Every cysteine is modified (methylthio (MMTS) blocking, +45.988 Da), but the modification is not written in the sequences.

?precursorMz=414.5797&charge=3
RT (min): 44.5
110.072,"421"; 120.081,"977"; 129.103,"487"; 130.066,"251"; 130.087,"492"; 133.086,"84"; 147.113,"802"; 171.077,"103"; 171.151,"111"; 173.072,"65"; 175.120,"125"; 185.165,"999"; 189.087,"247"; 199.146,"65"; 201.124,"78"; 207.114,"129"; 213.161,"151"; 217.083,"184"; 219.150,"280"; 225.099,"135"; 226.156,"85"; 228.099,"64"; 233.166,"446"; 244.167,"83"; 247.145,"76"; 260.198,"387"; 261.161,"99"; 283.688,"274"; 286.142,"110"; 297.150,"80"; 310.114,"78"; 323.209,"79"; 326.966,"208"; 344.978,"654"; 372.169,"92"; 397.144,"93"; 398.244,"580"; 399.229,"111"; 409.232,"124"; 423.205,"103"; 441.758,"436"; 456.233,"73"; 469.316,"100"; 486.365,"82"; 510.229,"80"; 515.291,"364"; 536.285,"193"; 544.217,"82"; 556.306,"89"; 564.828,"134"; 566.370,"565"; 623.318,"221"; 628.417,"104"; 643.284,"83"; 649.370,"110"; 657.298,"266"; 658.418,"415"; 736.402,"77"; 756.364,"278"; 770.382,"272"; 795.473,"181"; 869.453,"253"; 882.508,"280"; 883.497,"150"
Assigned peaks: 110.072 H immonium | 120.081 F immonium | 129.103 y1-H2O | 130.087 y1-NH3 | 147.113 y1 | 185.165 a2 | 213.161 b2 | 219.150 internal VF-CO | 225.099 internal SH | 247.145 internal VF | 260.198 y2 | 286.142 internal GDL | 310.114 internal HGD | 372.169 internal FSH | 398.244 y7++ | 441.758 y8++ | 486.365 y4 | 515.291 y9++ | 556.306 y10-NH3++ | 564.828 y10++ | 658.418 y6 | 756.364 b7 | 795.473 y7 | 869.453 b8 | 882.508 y8
Potential peptides:
#1 IVFSHGDLIIK [very strong]
Modified residues: none
Mass error: -0.6 ppm
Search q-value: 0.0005
From protein: V-type proton ATPase subunit a, vacuolar isoform (VPH1, P32563)
Protein's organism: Saccharomyces cerevisiae
Neutral mass: 1240.717 Da

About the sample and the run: Taxonomy: Saccharomyces cerevisiae. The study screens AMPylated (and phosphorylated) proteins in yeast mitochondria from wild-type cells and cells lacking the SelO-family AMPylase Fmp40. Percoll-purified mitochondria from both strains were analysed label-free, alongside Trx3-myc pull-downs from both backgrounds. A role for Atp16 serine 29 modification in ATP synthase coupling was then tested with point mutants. Recorded for this sample: material: mitochondria; method: Orbitrap Exploris 480, DDA positive mode. Proteins were digested with trypsin.